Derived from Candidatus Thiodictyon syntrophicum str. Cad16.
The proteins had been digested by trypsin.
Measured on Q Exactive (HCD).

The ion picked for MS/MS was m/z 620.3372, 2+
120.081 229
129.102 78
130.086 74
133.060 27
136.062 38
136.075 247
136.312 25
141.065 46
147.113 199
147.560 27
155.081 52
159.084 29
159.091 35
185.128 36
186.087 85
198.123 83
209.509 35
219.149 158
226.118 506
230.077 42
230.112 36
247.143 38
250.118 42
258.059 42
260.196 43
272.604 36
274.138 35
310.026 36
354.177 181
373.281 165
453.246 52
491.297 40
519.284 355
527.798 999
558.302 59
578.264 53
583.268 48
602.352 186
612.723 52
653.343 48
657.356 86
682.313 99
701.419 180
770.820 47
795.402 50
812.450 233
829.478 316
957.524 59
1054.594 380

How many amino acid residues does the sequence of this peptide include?
11 amino acid residues.

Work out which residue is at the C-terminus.
Lysine, i.e. K.

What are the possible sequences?
ANPQQVNDLLK
Match confidence: 0.99

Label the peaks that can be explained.
y1-18 = 129.102 | y1-17 = 130.086 | y1 = 147.113 | b2 = 186.087 | int. PQ-28 = 198.123 | int. PQ = 226.118 | int. ND = 230.077 | y2 = 260.196 | int. PQQ = 354.177 | y3 = 373.281 | int. PQQV = 453.246 | y9-17^2 = 519.284 | y9^2 = 527.798 | y5 = 602.352 | int. PQQVND = 682.313 | y6 = 701.419 | y7-17 = 812.450 | y7 = 829.478 | y9 = 1054.594

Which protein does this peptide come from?
Aspartyl/glutamyl-tRNA(Asn/Gln) amidotransferase subunit B (gatB, A0A2K8U5K5), residues 462 to 472.